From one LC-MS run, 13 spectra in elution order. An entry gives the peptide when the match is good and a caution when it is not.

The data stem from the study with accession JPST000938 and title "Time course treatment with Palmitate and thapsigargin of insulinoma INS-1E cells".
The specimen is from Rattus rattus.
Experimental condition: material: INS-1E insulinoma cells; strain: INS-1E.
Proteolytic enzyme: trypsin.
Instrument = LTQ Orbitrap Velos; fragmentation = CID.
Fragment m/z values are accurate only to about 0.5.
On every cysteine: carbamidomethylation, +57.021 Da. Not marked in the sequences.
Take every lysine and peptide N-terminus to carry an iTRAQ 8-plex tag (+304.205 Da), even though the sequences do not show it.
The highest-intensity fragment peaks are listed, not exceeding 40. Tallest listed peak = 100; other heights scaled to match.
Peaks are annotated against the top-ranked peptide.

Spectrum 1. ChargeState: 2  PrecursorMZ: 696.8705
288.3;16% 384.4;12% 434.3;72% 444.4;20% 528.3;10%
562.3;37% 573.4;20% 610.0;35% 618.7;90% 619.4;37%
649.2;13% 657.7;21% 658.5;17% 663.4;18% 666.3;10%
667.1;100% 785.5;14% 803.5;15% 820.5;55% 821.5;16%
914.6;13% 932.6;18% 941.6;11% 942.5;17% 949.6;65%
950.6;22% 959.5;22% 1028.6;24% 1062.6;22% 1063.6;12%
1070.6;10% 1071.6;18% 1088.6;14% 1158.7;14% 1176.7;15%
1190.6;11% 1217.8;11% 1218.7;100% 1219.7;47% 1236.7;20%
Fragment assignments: 444.4: y3 +LRR, 573.4: y4 +E, 959.5: y7 +QEE, 434.3: b1 +E, 562.3: b2 +Q, 820.5: b4 +EE, 949.6: b5 +E, 1062.6: b6 +L, 1218.7: b7 +R, 610.0: b7²⁺, 941.6: y7-H2O, 942.5: y7-NH3, 803.5: b4-NH3, 663.4: a3, 821.5: b4+i, 950.6: b5+i, 1063.6: b6+i, 1219.7: b7+i
Assignment: EQEEELRR [80%] or something unlisted [20%]

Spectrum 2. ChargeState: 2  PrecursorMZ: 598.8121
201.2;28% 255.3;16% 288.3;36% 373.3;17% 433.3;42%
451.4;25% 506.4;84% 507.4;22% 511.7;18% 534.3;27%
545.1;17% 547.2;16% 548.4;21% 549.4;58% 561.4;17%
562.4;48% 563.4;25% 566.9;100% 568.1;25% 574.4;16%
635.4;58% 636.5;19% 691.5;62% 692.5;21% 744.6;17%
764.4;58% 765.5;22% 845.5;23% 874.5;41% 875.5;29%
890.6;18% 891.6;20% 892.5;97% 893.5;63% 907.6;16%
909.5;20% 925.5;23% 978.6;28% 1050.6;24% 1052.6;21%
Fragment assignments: 506.4: y4, 635.4: y5 +E, 764.4: y6 +E, 433.3: b1 +Q, 562.4: b2 +E, 691.5: b3 +E, 925.5: b5 +FS, 255.3: y2-NH3, 907.6: b5-H2O, 534.3: a2, 507.4: y4+i, 636.5: y5+i, 692.5: b3+i, 765.5: y6+i
Assignment: QEEFSPR [70%] or something unlisted [30%]

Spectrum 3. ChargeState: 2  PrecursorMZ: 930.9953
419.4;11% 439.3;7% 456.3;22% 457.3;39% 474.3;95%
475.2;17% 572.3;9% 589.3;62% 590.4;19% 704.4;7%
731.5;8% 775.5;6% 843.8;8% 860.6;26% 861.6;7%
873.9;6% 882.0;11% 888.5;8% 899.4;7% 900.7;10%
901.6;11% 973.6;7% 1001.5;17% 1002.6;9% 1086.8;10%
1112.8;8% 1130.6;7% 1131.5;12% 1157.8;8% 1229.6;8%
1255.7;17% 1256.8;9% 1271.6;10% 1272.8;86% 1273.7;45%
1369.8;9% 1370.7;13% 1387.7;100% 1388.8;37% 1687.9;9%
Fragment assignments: 1271.6: y11, 888.5: y8-NH3, 1369.8: y12-NH3, 457.3: b2-H2O, 572.3: b3-H2O
Assignment: AVDLPRNMEADAVR [60%] or NGRVEIIANDQGNR isolated at M+1 [15%] or something unlisted [25%]

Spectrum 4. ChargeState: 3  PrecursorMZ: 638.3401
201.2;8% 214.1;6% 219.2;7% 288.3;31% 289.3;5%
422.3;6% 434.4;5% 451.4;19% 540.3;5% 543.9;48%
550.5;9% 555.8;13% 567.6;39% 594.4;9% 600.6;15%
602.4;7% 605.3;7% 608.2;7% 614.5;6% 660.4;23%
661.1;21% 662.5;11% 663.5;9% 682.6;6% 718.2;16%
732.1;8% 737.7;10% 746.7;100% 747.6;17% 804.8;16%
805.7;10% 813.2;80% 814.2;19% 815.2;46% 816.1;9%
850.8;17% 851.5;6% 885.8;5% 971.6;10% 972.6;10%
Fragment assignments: no ion series assigned
Assignment: unknown

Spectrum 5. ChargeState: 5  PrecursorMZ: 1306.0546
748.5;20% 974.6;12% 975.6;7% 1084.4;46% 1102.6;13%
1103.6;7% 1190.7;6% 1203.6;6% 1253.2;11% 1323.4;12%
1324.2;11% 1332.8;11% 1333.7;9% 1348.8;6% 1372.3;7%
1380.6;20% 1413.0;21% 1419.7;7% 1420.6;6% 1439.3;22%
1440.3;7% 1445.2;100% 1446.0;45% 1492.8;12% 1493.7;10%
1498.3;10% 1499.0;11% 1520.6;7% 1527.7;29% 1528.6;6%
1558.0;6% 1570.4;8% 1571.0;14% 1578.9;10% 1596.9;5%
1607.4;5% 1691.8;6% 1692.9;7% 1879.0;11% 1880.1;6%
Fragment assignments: no ion series assigned
Assignment: no reliable match

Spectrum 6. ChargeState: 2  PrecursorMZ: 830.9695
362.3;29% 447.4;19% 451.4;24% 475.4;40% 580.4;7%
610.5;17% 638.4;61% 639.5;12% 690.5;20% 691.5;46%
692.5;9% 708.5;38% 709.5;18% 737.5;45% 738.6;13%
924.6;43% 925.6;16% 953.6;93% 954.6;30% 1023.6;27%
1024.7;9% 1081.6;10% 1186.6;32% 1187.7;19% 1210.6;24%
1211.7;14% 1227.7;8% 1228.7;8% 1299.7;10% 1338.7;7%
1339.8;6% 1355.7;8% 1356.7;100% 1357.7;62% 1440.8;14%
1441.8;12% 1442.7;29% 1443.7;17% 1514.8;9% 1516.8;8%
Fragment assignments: 451.4: y1 +K, 580.4: y2 +E, 708.5: y3 +Q, 924.6: y5 +TD, 1023.6: y6 +V, 1186.6: y7 +Y, 1299.7: y8 +L, 362.3: b1 +G, 475.4: b2 +L, 638.4: b3 +Y, 737.5: b4 +V, 953.6: b6 +TD, 1081.6: b7 +Q, 1210.6: b8 +E, 690.5: y3-H2O, 691.5: y3-NH3, 447.4: a2, 610.5: a3, 639.5: b3+i, 692.5: y3-NH3+i, 709.5: y3+i, 738.6: b4+i, 925.6: y5+i, 954.6: b6+i, 1024.7: y6+i, 1187.7: y7+i, 1211.7: b8+i
Assignment: GLYVTDQEK [99%]

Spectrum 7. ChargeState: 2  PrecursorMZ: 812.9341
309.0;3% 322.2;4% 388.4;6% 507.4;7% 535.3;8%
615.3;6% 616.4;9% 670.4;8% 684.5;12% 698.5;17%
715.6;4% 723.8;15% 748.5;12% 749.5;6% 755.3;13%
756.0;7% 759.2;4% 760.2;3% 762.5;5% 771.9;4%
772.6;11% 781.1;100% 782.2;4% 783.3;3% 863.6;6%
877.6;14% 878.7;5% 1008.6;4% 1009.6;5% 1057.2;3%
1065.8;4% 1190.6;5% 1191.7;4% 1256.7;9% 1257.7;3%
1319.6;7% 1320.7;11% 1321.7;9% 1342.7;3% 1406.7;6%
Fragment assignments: 322.2: y2 +FR, 684.5: b3 +ESY, 781.1: b4 +P, 1190.6: b7 +VFY, 1009.6: b6-H2O, 782.2: b4+i
Assignment: ESYPVFYLFR [40%] or something unlisted [60%]

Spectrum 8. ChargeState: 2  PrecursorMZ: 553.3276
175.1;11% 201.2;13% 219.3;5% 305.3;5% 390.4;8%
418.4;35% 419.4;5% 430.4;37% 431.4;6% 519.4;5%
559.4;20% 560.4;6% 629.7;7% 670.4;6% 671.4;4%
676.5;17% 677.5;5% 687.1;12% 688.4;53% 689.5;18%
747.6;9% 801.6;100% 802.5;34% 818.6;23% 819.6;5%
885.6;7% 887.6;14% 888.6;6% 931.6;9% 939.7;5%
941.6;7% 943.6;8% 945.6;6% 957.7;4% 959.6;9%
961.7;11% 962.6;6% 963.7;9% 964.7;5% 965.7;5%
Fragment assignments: 175.1: y1 +R, 430.4: y4 +AAL, 559.4: y5 +E, 688.4: y6 +E, 418.4: b1 +L, 676.5: b3 +EE, 747.6: b4 +A, 818.6: b5 +A, 931.6: b6 +L, 670.4: y6-H2O, 390.4: a1, 519.4: a2, 419.4: b1+i, 431.4: y4+i, 560.4: y5+i, 677.5: b3+i, 689.5: y6+i, 819.6: b5+i
Assignment: LEEAALR [95%]

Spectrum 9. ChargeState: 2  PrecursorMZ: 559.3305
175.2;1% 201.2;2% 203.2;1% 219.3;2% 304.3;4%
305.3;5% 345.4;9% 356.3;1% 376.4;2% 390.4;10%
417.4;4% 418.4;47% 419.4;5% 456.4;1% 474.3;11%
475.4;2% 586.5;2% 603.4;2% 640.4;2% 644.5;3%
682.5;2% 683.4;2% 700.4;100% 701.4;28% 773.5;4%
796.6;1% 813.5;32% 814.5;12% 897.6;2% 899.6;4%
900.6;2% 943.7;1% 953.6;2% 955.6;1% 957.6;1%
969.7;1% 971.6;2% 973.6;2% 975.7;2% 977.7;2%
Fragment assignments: 175.2: y1 +R, 345.4: y3 +LG, 474.3: y4 +E, 700.4: y6 +PE, 418.4: b1 +L, 644.5: b3 +PE, 773.5: b4 +E, 943.7: b6 +LG, 586.5: y5-NH3, 390.4: a1, 419.4: b1+i, 475.4: y4+i, 701.4: y6+i
Assignment: LPEELGR [70%] or IPEELGR [5%] or LPEEIGR [5%] or something unlisted [20%]

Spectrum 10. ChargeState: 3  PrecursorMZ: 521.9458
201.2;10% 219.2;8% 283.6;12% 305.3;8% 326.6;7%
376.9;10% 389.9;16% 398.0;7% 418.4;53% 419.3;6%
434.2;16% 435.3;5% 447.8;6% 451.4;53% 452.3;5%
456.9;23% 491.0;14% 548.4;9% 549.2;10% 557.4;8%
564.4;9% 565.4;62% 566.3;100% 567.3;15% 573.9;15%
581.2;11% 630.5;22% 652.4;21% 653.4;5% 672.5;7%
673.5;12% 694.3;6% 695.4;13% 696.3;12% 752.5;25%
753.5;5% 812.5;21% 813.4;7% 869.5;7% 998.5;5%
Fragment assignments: 451.4: y1 +K, 566.3: y2 +D, 752.5: y4 +AD, 376.9: y4²⁺, 456.9: y5²⁺ +C, 573.9: y7²⁺ +SF, 418.4: b1 +I, 652.4: b3 +SF, 812.5: b4 +C, 998.5: b6 +AD, 557.4: b7²⁺ +D, 447.8: y5-H2O²⁺, 398.0: b4-H2O²⁺, 491.0: b6-H2O²⁺, 548.4: y2-H2O or b7-H2O²⁺, 419.3: b1+i, 452.3: y1+i, 567.3: y2+i, 653.4: b3+i, 753.5: y4+i, 813.4: b4+i
Assignment: ISFCADDK [70%] or something unlisted [30%]

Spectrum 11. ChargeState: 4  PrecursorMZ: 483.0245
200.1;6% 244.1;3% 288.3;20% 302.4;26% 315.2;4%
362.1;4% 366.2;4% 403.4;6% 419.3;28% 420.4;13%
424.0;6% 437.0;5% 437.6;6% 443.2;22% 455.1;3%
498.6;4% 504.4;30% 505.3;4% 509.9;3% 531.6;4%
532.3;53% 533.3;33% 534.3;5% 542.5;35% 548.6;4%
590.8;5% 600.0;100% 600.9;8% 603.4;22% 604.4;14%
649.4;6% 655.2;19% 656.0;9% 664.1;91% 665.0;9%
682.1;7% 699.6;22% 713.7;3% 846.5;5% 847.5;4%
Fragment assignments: no ion series assigned
Assignment: unassigned

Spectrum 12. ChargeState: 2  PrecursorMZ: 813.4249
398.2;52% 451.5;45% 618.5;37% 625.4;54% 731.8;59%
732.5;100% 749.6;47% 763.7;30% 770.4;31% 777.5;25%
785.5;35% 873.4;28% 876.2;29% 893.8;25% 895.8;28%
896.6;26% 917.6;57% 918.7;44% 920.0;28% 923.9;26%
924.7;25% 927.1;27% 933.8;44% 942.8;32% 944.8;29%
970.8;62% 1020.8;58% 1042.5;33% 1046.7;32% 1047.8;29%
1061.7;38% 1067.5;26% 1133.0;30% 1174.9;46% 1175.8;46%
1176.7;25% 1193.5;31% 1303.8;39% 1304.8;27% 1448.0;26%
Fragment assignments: 451.5: y1 +K, 732.5: y4 +SGH, 944.8: y6 +PD, 1174.9: y8 +ET
Assignment: M(+15.99)ETPDSGHK [30%] or something unlisted [70%]

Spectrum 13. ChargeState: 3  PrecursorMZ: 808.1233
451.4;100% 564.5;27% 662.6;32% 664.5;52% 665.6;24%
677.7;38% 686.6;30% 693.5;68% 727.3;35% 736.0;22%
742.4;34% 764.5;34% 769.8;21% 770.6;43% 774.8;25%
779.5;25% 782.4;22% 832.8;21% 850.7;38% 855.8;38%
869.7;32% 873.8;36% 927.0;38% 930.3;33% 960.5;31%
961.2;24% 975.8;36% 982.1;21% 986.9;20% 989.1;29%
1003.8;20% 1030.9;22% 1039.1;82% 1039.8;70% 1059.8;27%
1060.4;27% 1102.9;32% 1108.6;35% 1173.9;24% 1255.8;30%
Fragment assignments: 451.4: y1 +K, 677.7: y3 +IL, 975.8: y6 +IGQ, 693.5: b3 +MQE, 873.8: b13²⁺, 986.9: b15²⁺ +IL, 564.5: y2 or b2, 930.3: y14²⁺ or b14²⁺
Assignment: MQELEDGSPRIGQILK [45%] or something unlisted [55%]